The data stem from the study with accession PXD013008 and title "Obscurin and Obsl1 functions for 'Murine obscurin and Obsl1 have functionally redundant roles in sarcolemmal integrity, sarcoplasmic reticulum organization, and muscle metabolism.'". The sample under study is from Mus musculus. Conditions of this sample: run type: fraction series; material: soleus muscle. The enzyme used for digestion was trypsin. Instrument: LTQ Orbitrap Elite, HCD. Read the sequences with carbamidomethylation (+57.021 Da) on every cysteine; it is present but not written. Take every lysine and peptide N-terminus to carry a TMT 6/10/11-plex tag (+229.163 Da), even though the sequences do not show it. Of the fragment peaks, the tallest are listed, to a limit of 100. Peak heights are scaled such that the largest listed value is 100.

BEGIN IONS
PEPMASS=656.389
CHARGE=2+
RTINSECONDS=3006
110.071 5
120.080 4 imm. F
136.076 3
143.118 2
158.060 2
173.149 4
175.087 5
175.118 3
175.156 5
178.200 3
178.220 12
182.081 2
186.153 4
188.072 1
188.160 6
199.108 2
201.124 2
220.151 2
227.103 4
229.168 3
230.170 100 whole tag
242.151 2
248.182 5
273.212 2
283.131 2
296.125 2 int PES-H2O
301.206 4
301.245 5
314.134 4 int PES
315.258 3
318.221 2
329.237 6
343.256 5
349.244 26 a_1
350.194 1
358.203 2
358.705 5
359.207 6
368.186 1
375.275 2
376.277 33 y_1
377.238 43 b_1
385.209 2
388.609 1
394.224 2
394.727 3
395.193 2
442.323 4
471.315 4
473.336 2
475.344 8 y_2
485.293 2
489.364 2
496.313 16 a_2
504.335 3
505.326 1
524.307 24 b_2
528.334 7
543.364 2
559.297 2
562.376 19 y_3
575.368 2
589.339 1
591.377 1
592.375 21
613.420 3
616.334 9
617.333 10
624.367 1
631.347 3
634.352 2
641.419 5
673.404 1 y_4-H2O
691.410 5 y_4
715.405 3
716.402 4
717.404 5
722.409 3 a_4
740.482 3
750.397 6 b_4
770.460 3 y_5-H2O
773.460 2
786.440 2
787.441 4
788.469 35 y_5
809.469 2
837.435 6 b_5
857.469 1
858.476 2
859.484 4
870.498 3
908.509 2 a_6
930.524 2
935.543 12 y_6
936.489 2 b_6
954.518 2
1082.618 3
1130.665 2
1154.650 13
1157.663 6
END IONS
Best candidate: FFPESVK
Match confidence: 99%
Competing matches: none found
Mods: only the fixed ones
Elemental formula: C58[13C]8H100N10[15N]2O15
Bonds covered: 6 of 6
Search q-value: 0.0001
From protein: von Willebrand factor A domain-containing protein 5A (Vwa5a, Q99KC8)
Order taken from the database: none